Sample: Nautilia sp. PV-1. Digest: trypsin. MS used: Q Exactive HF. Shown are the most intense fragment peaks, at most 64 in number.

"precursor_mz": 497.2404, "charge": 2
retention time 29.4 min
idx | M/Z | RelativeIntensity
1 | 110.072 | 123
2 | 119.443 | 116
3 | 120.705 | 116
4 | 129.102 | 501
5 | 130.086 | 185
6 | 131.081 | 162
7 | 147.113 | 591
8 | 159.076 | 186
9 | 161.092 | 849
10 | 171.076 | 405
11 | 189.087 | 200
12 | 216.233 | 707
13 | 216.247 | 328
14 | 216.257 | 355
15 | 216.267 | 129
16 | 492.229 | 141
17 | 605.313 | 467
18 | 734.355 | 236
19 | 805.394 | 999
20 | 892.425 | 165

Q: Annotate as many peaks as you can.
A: 147.113 is y1 +K; 492.229 is y4 +SEE; 605.313 is y5 +L; 734.355 is y6 +E; 805.394 is y7 +A; 892.425 is y8 +S; 189.087 is b2 +TS; 129.102 is y1-H2O; 130.086 is y1-NH3; 171.076 is b2-H2O; 161.092 is a2; 131.081 is internal SA-CO; 159.076 is internal SA

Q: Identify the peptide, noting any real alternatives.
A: TSAELSEEK - 99%

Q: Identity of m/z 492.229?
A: For m/z 492.229, the assignment is y4: the last 4 residues (SEEK), charge 1+.

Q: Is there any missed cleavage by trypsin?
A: None present.

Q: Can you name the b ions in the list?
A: b2.

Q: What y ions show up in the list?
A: y1, y4, y5, y6, y7 and y8.